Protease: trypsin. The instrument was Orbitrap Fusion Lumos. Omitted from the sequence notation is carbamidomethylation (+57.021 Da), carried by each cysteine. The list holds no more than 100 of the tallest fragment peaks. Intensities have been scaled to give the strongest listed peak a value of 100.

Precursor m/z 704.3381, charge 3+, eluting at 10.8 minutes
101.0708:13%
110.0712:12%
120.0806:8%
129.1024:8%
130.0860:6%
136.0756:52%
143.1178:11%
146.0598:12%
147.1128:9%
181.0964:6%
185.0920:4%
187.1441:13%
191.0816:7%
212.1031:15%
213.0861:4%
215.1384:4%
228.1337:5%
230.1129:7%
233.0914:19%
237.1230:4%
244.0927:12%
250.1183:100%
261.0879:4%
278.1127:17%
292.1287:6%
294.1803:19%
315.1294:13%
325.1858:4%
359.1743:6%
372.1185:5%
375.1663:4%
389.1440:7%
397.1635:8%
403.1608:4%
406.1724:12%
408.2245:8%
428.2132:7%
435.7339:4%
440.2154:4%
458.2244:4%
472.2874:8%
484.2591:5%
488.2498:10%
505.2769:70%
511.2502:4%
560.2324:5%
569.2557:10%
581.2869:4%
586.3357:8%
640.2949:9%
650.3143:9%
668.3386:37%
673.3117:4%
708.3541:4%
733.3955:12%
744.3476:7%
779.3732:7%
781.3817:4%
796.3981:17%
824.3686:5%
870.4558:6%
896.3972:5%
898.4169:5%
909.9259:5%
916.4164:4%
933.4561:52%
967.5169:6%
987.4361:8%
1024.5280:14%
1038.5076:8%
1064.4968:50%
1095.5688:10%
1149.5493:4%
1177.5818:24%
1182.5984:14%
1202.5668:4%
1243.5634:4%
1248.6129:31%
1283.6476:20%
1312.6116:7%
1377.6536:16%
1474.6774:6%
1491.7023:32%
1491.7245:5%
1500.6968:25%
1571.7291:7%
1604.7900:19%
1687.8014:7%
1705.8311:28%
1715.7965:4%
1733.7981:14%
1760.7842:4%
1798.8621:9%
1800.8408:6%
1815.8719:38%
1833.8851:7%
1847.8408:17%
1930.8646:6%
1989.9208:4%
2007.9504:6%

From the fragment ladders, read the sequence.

The precursor ion (m/z 704.3381, charge 3+) has a neutral mass of 2109.992 Da.

From the C-terminus, the y series, with water plus one proton (19.018) as its origin:
y1 147.1128: +128.0950 = K
y2 294.1803: +147.0675 = F
y3 408.2245: +114.0442 = N
y4 505.2769: +97.0524 = P
y5 668.3386: +163.0617 = Y
y6 796.3981: +128.0595 = Q
y7 933.4561: +137.0580 = H
y8 1064.4968: +131.0407 = M
y9 1177.5818: +113.0850 = L/I
y10 1248.6129: +71.0311 = A
y11 1377.6536: +129.0407 = E
y12 1491.7023: +114.0487 = N
y13 1604.7900: +113.0877 = L/I
y14 1705.8311: +101.0411 = T
y15 1833.8851: +128.0540 = Q
Delta mass, final y ion to intact peptide (MH+): 277.11 = a gap (could be N + Y, in either order)

Take a proton (1.007) as the start and read the b series from the N-terminus:
b2 278.1127: +277.1054 = a gap (could be N + Y, in either order)
b3 406.1724: +128.0597 = Q

Result: <gap 277.1054>QTLNEALMHQYPNFK, incomplete where a mass is shown. Any L could be I.

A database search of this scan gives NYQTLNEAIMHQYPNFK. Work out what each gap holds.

277.1054: NY, 277.106 by calculation
The peptide's calculated mass is 2109.994 Da.

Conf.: 99%
Ion assignments: a2 (250.1183); y4 (505.2769); y7 (933.4561); Imm-Y (136.0756); y8 (1064.4968); y15-H2O (1815.8719); y5 (668.3386); y12 (1491.7023); y10 (1248.6129); y14 (1705.8311); y9 (1177.5818); y13 (1604.7900); y2 (294.1803); b2 (278.1127); y6 (796.3981); y11 (1377.6536); internal-PN (212.1031); internal-NEA (315.1294); Imm-Q (101.0708); internal-TL-CO (187.1441); b3 (406.1724); internal-NE (244.0927); Imm-H (110.0712); y4-NH3 (488.2498); y1 (147.1128); Imm-F (120.0806); y3 (408.2245); y1-H2O (129.1024); internal-MHQ (397.1635); b3-NH3 (389.1440); y6-NH3 (779.3732); y15 (1833.8851); internal-QT (230.1129); internal-LNEA (428.2132); y12-NH3 (1474.6774); internal-YQ (292.1287); y1-NH3 (130.0860); internal-LN (228.1337); internal-TL (215.1384); b2-NH3 (261.0879); internal-TLNE (458.2244); b8-H2O (916.4164); internal-YPN (375.1663)